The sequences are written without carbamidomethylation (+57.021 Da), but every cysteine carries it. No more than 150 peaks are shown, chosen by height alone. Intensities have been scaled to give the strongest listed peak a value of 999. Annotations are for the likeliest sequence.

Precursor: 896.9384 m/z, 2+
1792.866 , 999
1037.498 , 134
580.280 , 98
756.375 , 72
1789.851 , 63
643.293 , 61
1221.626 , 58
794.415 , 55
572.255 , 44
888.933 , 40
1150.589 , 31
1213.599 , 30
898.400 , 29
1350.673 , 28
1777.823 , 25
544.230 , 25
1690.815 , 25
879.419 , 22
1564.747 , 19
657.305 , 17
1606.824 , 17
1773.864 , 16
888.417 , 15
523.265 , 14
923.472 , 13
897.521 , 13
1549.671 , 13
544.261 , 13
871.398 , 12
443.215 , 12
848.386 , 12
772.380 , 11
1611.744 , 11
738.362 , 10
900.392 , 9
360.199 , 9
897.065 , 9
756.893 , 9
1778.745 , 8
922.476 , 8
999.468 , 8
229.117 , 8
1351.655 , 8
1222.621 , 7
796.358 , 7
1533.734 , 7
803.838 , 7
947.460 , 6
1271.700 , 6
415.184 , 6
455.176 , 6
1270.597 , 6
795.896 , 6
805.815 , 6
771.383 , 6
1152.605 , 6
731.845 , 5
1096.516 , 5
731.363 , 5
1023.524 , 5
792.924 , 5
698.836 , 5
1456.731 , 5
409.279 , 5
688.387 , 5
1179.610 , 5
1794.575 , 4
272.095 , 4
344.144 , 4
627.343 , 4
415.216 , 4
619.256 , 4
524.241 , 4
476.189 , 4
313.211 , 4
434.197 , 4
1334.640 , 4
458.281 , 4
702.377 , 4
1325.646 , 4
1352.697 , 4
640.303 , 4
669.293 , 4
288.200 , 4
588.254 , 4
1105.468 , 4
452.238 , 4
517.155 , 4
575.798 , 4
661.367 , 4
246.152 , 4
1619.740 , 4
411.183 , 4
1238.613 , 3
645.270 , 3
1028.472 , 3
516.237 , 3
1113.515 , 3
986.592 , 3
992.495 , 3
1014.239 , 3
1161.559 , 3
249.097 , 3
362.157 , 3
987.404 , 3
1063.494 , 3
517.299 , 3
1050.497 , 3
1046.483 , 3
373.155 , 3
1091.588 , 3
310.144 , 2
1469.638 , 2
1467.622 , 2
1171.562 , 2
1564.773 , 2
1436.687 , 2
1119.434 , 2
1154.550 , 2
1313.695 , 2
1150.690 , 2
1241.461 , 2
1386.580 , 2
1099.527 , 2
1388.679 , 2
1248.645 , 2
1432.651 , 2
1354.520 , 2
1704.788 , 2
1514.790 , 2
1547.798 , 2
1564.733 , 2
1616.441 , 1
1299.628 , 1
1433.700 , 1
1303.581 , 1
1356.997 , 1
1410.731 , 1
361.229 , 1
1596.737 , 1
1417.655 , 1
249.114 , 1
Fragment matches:
ion	m/z
parent	1792.866
y8	1037.498
y5	580.280
b7	756.375
b6	643.293
y10	1221.626
y6	794.415
b5	572.255
y9	1150.589
b10	1213.599
y11	1350.673
y13	1564.747
parent-NH3 2+	888.417
y4	523.265
a5	544.261
b8	871.398
b4	443.215
b7-H2O	738.362
y3	360.199
y7	922.476
b9	999.468
b2	229.117
y10 13C	1222.621
int. DVEA	415.184
b11	1270.597
b3	344.144
a4	415.216
y9 2+	575.798
y2	246.152
b12	1433.700
Proposed sequence: VEDVEALDQK(+86.04)GYNAR
ID confidence: good, 90%
PTMs: hydroxyisobutyrylation on K10; Error: -0.9 ppm; Share of listed intensity explained: 72%; Cleavages seen: 12 of 14; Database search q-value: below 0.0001; Source protein: Glycogen phosphorylase, brain form (Pygb, Q8CI94); Protein positions: 716-730; Species: Mus musculus; Stretches of unproven order: V1-E2, A14-R15

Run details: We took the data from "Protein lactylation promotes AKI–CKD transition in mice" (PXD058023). The sample was sourced from Mus musculus. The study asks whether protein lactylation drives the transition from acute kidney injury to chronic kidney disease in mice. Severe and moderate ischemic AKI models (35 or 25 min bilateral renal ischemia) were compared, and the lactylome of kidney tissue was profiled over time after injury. Kidney tissue ground in liquid nitrogen and lysed in 8 M urea with deacetylase inhibitors (NAM, TSA). Proteins reduced with DTT, alkylated with iodoacetamide and digested with trypsin. Lactyl-lysine peptides enriched, analysed by LC-MS/MS on a timsTOF Pro. Sample conditions: material: kidney. The digesting enzyme was trypsin. The spectra were recorded on timsTOF Pro. The peak lists were processed by MaxQuant, which moves fragments of known charge to their 1+ m/z.